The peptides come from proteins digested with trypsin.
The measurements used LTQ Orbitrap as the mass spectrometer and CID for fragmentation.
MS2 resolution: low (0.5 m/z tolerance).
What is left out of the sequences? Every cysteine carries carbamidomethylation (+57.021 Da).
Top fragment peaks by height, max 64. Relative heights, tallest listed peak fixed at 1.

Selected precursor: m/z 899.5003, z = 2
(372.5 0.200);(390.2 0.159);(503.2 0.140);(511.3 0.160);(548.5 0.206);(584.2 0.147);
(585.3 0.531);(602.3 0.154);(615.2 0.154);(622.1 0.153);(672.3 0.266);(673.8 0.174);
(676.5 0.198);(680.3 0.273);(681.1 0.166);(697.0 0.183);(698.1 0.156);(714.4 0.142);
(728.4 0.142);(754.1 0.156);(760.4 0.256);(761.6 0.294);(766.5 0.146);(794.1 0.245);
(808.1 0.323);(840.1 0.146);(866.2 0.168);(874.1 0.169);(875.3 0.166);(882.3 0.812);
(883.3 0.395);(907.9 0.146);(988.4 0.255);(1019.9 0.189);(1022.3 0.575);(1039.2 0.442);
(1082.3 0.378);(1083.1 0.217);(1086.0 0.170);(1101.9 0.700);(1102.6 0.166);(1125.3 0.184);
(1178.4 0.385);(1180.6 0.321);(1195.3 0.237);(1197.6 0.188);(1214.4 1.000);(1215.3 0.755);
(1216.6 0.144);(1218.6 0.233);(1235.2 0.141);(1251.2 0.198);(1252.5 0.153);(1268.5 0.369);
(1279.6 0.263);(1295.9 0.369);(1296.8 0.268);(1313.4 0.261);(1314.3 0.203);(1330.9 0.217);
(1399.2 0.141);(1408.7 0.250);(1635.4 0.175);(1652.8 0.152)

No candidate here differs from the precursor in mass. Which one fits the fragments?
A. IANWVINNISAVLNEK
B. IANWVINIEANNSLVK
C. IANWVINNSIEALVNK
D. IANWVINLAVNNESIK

IANWVINNISAVLNEK, candidate A. In terms of matched b and y ions, the counts are 13 for A, 6 for B, 7 for C and 6 for D.

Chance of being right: 99%
Peak assignments: y3 at 390.2 | y4 at 503.2 | b5 at 584.2 | y5-NH3 at 585.3 | y5 at 602.3 | b6-NH3 at 680.3 | y7 at 760.4 | y10 at 1101.9 | y11-NH3 at 1197.6 | y11 at 1214.4 | y11 M+1 at 1215.3 | b12 at 1295.9 | b12 M+1 at 1296.8 | b13 at 1408.7